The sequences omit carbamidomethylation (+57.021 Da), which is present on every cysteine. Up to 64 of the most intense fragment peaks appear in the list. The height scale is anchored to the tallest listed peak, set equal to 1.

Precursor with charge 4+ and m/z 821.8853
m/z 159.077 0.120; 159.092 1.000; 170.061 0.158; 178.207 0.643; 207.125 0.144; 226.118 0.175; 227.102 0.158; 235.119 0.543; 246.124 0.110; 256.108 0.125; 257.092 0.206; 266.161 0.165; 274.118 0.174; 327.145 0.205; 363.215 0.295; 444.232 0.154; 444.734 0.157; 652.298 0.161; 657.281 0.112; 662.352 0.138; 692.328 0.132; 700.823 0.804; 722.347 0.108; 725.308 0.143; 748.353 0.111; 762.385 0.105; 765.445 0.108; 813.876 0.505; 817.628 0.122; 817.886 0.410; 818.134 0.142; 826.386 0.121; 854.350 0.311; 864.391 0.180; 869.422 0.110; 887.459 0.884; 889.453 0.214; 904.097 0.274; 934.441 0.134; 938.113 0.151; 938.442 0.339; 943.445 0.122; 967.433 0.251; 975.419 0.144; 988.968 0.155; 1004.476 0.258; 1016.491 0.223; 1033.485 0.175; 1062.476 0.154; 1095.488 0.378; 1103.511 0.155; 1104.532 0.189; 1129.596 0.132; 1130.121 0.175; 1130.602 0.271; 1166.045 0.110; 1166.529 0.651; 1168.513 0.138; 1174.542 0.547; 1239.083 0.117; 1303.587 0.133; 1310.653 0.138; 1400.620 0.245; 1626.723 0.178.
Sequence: WSAETPHKPQFTFTPEPHAQLEENFCR
Conf.: 99%
Alternatives: nothing close
Modified residues: only the fixed ones
Chemical formula: C148H210N40O44S
Neutral mass: 3283.512 Da
Residues the ladder does not order: A3-T5, P6-K8, P9-F13, P15-E16, E23-R27
Fragment annotation: 159.09 W immonium, 700.82 y11^2, 1166.53 y9, 1174.54 y19^2, 235.12 internal-PH, 813.88 y13^2, 817.89 p-17^4 iso1, 1095.49 y8, 854.35 y6, 363.22 internal-PHK, 904.10 y22^3, 1004.48 y25^3, 967.43 y7, 1400.62 y11, 1016.49 b9-18, 327.15 b3-18, 864.39 y14^2, 1626.72 y13, 1033.49 y26^3, 226.12 internal-PQ, 274.12 b2, 266.16 internal-HK, 652.30 y10^2, 227.10 internal-PE, 207.13 internal-PH-28, 725.31 y5, 818.13 p-17^4 iso2, 934.44 b16-17^2, 1303.59 y10, 256.11 b2-18, 817.63 p-17^4, 159.08 internal-SA, 1166.05 y19-17^2, 246.12 a2, 869.42 b15-18^2, 722.35 internal-PQFTFT

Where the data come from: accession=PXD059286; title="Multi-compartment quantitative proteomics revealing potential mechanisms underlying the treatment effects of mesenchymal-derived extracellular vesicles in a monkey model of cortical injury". The origin of the sample is Macaca mulatta. Sample conditions: material: depleted plasma; health: cortical injury of primary motor cortex; time: 14 days after injury (before second infusion). Digested with trypsin. Instrument: Orbitrap Fusion Lumos; fragmentation: HCD.